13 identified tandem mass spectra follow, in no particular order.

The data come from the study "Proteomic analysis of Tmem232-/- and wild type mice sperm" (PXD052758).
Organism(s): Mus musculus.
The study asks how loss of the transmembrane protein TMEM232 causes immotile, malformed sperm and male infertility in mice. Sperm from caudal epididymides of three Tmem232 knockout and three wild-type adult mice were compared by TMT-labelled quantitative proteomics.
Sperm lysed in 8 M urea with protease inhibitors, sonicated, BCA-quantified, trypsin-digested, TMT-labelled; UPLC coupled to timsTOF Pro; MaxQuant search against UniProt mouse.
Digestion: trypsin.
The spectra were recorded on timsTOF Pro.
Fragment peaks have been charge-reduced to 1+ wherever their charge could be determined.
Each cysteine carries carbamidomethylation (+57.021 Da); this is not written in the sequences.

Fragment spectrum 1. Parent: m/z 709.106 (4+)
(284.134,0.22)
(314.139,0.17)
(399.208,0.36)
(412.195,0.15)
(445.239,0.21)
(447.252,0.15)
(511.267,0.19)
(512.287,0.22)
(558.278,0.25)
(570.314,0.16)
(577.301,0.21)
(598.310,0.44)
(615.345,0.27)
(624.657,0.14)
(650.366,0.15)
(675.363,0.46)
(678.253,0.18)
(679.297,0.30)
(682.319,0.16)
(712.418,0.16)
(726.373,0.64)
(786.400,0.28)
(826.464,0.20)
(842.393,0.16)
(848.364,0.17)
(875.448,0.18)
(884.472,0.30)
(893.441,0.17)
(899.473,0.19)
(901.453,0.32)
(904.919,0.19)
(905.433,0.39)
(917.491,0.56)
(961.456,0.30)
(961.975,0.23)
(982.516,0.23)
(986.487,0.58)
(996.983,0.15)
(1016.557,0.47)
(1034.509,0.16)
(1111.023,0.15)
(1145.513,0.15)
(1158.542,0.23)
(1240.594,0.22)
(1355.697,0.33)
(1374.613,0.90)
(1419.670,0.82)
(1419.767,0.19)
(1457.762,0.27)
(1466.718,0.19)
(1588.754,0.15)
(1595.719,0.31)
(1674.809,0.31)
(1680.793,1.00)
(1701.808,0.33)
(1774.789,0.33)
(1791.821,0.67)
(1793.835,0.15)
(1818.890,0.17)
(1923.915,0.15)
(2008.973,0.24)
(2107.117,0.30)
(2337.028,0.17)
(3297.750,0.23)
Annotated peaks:
y15: 1680.793
y16-NH3: 1791.821
b5: 726.373
y9: 986.487
b4: 598.310
y3: 399.208
y17^2: 961.456
y18: 2008.973
y4: 512.287
b9^2: 577.301
y8: 826.464
PWQV internal: 511.267
y16^2: 904.919
y6: 712.418
a4: 570.314
PWQ internal: 412.195
Peptide matches:
1. KWPWQVSLQSQNEHVCGGSLISHR (90%)
Observed mass: 2832.395 Da

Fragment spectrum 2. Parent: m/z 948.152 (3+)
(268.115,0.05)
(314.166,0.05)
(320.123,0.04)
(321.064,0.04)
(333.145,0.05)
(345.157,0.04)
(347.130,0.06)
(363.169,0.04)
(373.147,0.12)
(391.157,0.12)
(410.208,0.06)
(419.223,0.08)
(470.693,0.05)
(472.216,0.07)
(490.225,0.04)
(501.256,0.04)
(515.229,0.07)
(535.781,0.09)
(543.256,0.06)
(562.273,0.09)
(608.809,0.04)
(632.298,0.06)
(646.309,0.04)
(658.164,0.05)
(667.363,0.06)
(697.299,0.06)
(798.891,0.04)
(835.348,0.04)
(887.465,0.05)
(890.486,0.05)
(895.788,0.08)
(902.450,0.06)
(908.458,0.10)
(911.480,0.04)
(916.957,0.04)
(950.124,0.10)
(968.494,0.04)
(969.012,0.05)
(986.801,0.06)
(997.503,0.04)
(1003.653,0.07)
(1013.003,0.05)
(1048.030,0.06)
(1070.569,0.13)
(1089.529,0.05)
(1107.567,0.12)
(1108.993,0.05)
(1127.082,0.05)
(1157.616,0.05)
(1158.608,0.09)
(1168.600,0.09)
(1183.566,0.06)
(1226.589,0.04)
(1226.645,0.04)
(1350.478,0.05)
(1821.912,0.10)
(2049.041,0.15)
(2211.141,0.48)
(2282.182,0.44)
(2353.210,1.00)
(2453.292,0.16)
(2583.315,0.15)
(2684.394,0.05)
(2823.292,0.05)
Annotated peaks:
y21: 2353.210
y19: 2211.141
y20: 2282.182
y23: 2583.315
y10: 1070.569
b4: 391.157
b4-H2O: 373.147
y16: 1821.912
b9: 908.458
y10^2: 535.781
y21-NH3^2: 1168.600
b5-H2O: 472.216
b6-H2O: 543.256
y16-H2O^2: 902.450
b7: 632.298
y24: 2684.394
y11: 1157.616
y22^2: 1226.645
b5: 490.225
a4: 363.169
Peptide matches:
1. SATMVAAYLIQVHNWSPEEAIEAIAK (90%)
Observed mass: 2841.434 Da

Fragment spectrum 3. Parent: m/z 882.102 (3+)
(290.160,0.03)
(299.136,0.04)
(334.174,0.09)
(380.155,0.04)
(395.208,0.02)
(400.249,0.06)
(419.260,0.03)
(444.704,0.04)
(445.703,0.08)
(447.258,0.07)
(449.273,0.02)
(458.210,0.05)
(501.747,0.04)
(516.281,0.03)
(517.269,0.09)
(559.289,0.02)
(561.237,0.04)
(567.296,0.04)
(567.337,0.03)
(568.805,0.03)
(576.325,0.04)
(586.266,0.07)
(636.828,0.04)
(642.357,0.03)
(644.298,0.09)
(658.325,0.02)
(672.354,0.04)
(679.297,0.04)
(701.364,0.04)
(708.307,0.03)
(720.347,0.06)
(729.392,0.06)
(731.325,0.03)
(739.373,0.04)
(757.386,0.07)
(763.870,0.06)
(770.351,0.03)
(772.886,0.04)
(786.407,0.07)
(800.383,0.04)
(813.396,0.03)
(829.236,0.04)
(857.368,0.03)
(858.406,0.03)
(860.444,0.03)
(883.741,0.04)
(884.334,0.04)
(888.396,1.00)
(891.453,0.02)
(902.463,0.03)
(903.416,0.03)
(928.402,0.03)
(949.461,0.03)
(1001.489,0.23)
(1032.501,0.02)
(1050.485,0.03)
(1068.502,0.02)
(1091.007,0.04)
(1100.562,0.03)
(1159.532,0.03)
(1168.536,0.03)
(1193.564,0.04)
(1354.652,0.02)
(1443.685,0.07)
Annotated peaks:
y8: 888.396
y9: 1001.489
y5: 517.269
b3: 334.174
b6: 757.386
b4: 447.258
b12: 1443.685
a6: 729.392
b5-H2O: 576.325
b6-H2O: 739.373
y12^2: 636.828
y13^2: 672.354
y8^2: 444.704
y19-NH3^2: 1091.007
a4: 419.260
y10: 1100.562
b11-H2O: 1354.652
Peptide matches:
1. SVFIFYYFFSAATVIPNCGGDLR (90%)
Observed mass: 2643.284 Da

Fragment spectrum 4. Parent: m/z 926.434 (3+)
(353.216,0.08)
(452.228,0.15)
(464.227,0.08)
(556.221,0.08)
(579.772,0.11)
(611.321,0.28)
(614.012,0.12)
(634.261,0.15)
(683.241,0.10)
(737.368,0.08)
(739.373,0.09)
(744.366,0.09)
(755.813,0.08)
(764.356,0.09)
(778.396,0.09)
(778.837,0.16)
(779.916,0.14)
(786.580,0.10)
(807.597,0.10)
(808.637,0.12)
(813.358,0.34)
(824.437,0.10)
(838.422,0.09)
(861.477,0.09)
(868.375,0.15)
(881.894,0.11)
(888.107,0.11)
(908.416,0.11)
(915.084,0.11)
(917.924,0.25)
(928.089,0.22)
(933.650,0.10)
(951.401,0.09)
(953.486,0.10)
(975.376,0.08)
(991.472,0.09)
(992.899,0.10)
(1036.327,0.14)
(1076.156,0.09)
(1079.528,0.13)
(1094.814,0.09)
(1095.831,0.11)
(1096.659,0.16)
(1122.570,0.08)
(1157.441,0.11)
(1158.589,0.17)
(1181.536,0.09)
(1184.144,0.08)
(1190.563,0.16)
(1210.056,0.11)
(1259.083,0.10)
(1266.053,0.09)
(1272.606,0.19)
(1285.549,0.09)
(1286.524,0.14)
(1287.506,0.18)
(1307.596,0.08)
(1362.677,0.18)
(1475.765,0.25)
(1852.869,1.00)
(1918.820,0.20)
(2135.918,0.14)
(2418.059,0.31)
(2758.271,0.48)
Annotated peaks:
b7: 813.358
b11^2: 611.321
b14-NH3: 1475.765
y16-NH3^2: 917.924
b13-NH3: 1362.677
y13^2: 778.837
y3: 452.228
y7: 868.375
y10-H2O^2: 634.261
y9: 1157.441
b8-H2O: 908.416
b6-NH3: 683.241
b10: 1122.570
Peptide matches:
1. TSHENMLIPVVGTLQECASEENYR (90%)
Observed mass: 2776.280 Da

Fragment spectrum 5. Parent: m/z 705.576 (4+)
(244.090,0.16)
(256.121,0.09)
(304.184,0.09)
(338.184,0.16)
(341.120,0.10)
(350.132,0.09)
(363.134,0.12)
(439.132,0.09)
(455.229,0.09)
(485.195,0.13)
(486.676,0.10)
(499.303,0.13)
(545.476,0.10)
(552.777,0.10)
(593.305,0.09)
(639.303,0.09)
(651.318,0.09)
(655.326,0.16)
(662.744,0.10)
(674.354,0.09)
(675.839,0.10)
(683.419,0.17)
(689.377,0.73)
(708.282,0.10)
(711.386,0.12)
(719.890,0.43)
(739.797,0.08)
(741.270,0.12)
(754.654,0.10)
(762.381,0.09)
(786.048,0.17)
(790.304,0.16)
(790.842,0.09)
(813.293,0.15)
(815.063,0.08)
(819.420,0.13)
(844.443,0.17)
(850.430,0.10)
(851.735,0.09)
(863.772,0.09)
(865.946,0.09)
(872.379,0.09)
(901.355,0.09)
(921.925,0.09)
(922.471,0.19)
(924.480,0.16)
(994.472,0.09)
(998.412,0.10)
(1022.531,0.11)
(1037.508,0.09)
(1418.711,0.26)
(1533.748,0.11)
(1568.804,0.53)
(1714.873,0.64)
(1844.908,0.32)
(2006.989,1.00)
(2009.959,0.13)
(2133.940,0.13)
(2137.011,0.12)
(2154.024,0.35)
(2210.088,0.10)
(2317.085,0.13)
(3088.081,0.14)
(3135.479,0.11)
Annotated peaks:
y16: 2006.989
y6: 689.377
y14: 1714.873
y12^2: 719.890
y17: 2154.024
y15^2: 922.471
b3: 244.090
b8: 813.293
y18: 2317.085
b6-H2O: 485.195
y12-NH3^2: 711.386
y17-NH3: 2137.011
y9: 1022.531
Peptide matches:
1. DAGASTYM(ox)YEFEYRPSFVSAMRPK (90%)
Observed mass: 2818.275 Da

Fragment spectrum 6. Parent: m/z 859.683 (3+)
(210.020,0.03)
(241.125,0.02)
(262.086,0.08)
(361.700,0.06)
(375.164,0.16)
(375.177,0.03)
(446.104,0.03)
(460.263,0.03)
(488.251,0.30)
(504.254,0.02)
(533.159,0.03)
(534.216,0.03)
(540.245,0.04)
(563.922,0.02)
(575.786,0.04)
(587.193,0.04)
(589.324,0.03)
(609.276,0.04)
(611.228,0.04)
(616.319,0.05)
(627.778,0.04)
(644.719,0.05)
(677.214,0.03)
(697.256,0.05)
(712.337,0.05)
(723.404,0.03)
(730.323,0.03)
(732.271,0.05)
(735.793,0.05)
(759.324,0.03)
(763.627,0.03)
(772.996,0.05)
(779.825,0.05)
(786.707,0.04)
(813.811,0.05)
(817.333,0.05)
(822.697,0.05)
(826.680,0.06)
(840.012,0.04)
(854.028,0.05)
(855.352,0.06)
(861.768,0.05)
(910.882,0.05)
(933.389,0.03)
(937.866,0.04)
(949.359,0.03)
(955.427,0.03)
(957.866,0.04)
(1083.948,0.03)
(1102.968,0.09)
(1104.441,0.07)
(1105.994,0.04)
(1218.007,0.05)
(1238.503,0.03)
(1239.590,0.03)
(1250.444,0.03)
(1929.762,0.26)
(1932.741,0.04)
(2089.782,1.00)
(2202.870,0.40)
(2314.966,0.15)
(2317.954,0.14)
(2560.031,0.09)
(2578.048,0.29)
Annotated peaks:
y19: 2089.782
y20: 2202.870
b4: 488.251
y18: 1929.762
b3: 375.164
b2: 262.086
y13^2: 735.793
y5: 611.228
b8: 949.359
a4: 460.263
y22^2: 1238.503
b17^2: 933.389
Peptide matches:
1. TCLICGDEASGCHYGALTCGSCK (90%)
Observed mass: 2576.027 Da

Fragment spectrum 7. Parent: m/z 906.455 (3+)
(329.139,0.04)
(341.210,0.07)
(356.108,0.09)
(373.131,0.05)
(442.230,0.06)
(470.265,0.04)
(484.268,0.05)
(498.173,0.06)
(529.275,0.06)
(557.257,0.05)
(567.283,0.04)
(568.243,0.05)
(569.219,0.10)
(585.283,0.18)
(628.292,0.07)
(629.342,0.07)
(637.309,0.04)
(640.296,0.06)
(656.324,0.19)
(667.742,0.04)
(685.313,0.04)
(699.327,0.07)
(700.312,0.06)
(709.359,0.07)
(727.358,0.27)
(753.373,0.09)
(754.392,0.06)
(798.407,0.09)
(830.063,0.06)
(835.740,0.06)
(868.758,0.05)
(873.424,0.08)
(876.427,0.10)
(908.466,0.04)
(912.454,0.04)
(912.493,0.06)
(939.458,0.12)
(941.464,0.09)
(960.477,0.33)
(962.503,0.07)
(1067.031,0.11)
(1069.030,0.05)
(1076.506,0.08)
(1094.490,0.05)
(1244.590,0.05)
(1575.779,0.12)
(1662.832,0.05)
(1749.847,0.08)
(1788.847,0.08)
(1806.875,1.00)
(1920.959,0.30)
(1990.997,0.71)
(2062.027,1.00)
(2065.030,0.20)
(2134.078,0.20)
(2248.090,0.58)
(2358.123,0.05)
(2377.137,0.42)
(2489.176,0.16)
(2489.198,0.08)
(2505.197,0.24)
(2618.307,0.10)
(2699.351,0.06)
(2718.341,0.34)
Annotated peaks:
y20: 2062.027
y17: 1806.875
y19: 1990.997
y22: 2248.090
y23: 2377.137
y18^2: 960.477
b7: 727.358
y24: 2505.197
b6: 656.324
b5: 585.283
y8: 939.458
y14: 1575.779
y21^2: 1067.031
y25: 2618.307
b8: 798.407
y7: 753.373
y16: 1749.847
y25^3: 873.424
y17-H2O: 1788.847
y9: 1076.506
y12^2: 709.359
y24^3: 835.740
y15: 1662.832
y24-NH3^2: 1244.590
b4: 470.265
b5-H2O: 567.283
Peptide matches:
1. VLQEDAAALGSSSADLLHWTTATTMK (99%)
Observed mass: 2716.343 Da

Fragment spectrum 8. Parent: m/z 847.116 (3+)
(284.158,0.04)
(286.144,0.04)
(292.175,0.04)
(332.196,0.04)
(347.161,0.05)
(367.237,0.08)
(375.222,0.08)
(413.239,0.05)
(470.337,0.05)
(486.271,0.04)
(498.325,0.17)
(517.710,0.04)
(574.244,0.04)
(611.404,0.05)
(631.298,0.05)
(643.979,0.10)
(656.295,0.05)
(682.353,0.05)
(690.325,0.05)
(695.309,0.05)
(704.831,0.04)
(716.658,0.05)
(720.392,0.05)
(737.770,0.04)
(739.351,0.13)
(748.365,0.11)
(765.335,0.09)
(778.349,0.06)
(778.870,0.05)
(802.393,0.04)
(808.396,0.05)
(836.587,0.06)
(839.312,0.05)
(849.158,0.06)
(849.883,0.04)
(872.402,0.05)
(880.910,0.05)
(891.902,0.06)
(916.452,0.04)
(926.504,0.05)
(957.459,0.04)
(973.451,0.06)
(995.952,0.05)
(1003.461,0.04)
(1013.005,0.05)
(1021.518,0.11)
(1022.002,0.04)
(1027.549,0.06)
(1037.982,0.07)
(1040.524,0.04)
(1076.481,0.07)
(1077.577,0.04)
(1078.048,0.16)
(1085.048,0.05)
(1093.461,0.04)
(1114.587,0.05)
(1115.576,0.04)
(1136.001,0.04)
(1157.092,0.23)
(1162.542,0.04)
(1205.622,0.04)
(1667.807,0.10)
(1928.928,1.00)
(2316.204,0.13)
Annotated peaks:
y17: 1928.928
y21^2: 1157.092
b5: 498.325
y19^2: 1078.048
y13-NH3^2: 739.351
y18^2: 1021.518
b4-H2O: 367.237
y3: 375.222
y9: 1027.549
y18-NH3^2: 1013.005
y8: 926.504
b6: 611.404
y15-NH3^2: 872.402
y15^2: 880.910
b11: 1205.622
y16^2: 916.452
Peptide matches:
1. LLSALLPAEHCGIHTGSLFFIDK (90%)
Observed mass: 2538.326 Da

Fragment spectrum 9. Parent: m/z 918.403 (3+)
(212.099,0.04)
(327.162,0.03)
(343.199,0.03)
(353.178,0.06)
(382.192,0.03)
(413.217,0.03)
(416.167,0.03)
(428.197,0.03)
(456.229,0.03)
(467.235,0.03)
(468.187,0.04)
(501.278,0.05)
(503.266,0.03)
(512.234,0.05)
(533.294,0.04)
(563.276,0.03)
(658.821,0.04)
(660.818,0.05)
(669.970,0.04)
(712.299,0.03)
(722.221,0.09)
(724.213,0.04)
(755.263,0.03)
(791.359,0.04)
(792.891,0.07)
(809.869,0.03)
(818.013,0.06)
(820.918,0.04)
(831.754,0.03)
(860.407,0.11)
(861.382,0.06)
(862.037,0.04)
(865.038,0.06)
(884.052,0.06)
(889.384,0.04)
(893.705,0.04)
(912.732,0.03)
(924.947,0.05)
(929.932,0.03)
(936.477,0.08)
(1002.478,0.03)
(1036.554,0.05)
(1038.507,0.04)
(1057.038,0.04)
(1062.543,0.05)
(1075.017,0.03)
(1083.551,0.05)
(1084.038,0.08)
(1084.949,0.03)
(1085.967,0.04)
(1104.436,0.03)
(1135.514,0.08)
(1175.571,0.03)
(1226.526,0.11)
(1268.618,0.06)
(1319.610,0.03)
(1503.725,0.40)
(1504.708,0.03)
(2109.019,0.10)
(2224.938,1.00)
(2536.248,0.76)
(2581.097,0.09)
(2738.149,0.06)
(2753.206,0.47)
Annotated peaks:
y19: 2224.938
precursor: 2753.206
y13: 1503.725
y21^2: 1226.526
y15^2: 860.407
y22: 2581.097
y9: 1135.514
b5-NH3: 512.234
y4: 533.294
y14^2: 809.869
y8-H2O: 1002.478
y19-NH3^2: 1104.436
y11: 1319.610
precursor-NH3^3: 912.732
Peptide matches:
1. ATENLGCCQTDPSLADEDDKKEEK (90%)
Observed mass: 2752.187 Da

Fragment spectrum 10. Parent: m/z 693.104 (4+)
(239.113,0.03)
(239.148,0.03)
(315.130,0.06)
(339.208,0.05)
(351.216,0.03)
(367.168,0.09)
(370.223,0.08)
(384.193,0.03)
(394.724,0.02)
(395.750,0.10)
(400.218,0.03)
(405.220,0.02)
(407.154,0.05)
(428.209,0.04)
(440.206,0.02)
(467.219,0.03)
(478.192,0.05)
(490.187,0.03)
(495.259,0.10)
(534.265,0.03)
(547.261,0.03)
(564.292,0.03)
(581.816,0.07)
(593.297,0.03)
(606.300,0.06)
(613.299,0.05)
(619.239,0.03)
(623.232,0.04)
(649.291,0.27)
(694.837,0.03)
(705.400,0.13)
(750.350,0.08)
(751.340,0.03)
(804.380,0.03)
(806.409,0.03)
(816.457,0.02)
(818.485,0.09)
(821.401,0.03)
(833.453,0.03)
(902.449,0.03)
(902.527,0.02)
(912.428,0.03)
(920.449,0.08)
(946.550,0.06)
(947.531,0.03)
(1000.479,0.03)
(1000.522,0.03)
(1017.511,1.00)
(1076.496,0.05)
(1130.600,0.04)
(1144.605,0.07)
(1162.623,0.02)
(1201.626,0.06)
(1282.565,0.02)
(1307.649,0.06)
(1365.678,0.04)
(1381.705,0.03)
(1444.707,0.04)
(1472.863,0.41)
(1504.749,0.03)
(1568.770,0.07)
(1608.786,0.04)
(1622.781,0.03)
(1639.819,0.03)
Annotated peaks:
y9: 1017.511
PGIHED internal: 649.291
b6: 705.400
b4: 495.259
b3: 367.168
b7: 818.485
y6: 750.350
y8: 920.449
b10-H2O: 1144.605
b10^2: 581.816
b14: 1568.770
b8: 946.550
y11: 1201.626
GADA internal: 315.130
b11-H2O: 1307.649
y5: 613.299
YGAD internal: 407.154
b12-NH3: 1365.678
y10: 1130.600
y14: 1444.707
y15^2: 804.380
y9-NH3: 1000.479
b15: 1639.819
PGIHE internal: 534.265
y17^2: 912.428
b2: 239.113
y8-H2O: 902.449
y4-NH3: 467.219
b15-NH3: 1622.781
b10: 1162.623
PGIH internal: 405.220
Peptide matches:
1. THQKPIIQSEYGADAIPGIHEDPPR (99%)
Observed mass: 2768.387 Da

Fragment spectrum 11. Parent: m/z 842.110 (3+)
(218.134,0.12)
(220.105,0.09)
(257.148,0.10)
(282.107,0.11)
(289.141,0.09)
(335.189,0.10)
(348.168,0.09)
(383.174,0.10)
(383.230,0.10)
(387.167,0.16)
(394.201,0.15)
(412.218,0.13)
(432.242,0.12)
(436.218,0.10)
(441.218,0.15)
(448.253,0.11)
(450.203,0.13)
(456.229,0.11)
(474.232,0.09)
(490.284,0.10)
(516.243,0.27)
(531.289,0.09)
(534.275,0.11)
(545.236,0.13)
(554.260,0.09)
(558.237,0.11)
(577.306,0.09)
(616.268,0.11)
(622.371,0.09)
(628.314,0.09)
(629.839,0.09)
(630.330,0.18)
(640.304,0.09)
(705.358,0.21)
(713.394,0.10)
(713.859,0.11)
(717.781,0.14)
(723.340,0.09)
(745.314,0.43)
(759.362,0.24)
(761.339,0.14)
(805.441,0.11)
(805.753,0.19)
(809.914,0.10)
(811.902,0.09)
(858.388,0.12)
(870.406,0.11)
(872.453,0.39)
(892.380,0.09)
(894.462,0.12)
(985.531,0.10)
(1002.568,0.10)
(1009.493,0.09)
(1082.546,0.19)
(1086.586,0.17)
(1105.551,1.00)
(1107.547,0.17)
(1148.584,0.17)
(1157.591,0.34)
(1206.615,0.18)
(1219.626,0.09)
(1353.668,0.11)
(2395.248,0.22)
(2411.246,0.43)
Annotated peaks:
y22: 2411.246
y7: 872.453
y21^2: 1157.591
y4: 516.243
y6: 759.362
y21-H2O^2: 1148.584
y9: 1086.586
y8: 985.531
y11^2: 629.839
Peptide matches:
1. IPAGLENRLCAATATILDKPEDR (90%)
Observed mass: 2523.308 Da

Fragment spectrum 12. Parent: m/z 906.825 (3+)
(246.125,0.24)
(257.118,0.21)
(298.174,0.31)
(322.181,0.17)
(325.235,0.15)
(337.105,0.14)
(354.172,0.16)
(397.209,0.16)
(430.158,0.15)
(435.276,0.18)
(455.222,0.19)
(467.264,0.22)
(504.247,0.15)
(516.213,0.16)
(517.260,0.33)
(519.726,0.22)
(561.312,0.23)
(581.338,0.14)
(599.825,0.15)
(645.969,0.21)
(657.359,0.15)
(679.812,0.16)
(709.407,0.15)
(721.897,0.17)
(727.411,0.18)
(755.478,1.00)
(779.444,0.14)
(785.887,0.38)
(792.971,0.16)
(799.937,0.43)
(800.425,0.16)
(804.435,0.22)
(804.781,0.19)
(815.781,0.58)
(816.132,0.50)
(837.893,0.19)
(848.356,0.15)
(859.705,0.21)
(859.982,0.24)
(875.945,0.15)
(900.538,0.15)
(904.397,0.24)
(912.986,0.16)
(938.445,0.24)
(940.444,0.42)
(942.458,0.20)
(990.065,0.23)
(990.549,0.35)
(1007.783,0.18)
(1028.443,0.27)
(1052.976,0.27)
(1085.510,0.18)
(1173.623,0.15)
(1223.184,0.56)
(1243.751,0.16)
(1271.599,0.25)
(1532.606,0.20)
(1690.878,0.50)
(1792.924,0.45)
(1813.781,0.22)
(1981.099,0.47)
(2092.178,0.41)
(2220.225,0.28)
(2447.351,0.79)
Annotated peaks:
y7: 755.478
y22^2: 1223.184
y19: 2092.178
y20: 2220.225
y16^2: 859.982
a2: 246.125
y18^2: 990.065
y14^2: 721.897
Peptide matches:
1. CLPQQIIFYIGHGELGHPAILVSR (90%)
Observed mass: 2717.453 Da

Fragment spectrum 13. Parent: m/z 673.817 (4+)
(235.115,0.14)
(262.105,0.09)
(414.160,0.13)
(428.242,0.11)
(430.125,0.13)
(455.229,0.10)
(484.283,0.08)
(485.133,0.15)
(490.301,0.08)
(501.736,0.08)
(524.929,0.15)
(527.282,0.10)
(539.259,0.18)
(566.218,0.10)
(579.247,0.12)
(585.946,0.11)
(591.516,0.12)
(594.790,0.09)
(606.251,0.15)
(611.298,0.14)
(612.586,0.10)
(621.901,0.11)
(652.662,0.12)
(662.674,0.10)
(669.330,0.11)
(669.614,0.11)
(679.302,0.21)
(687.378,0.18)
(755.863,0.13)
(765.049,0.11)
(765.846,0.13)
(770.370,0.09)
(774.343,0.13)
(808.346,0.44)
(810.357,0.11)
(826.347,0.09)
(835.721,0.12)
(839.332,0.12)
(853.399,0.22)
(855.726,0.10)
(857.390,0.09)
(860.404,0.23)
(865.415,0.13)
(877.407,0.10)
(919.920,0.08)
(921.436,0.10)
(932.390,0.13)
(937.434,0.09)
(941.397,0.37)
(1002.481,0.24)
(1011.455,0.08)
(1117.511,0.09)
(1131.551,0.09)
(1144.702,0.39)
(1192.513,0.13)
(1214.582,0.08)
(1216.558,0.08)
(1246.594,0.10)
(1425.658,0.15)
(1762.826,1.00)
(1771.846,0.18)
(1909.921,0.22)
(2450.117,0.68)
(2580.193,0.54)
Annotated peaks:
y22: 2450.117
b7: 808.346
y9: 1002.481
y23^3: 860.404
y6: 687.378
y16: 1771.846
precursor-H2O^4: 669.330
b8: 921.436
y16-H2O^2: 877.407
y10: 1117.511
b10: 1131.551
y22-H2O^2: 1216.558
y4-NH3: 484.283
Peptide matches:
1. IEDSEPHIPLIDDTDAEDDAPTKR (90%)
Observed mass: 2691.239 Da